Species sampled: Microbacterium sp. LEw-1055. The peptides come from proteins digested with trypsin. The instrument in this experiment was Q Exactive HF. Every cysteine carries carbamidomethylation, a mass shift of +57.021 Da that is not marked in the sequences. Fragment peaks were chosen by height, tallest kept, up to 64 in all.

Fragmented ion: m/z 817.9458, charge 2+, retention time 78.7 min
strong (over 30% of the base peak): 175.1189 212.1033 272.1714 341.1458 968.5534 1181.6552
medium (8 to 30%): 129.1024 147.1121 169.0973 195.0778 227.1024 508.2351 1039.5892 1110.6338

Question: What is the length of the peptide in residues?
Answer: 16 amino acid residues.

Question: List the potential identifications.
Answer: NPELAAAAQAALIEPR
Certainty: 99%

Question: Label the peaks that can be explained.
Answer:
- 175.1189: y1
- 195.0778: b2-NH3
- 212.1033: b2
- 227.1024: int PE
- 272.1714: y2
- 341.1458: b3
- 508.2351: b5-NH3
- 968.5534: y9
- 1039.5892: y10
- 1110.6338: y11
- 1181.6552: y12

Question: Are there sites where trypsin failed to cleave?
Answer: None were missed.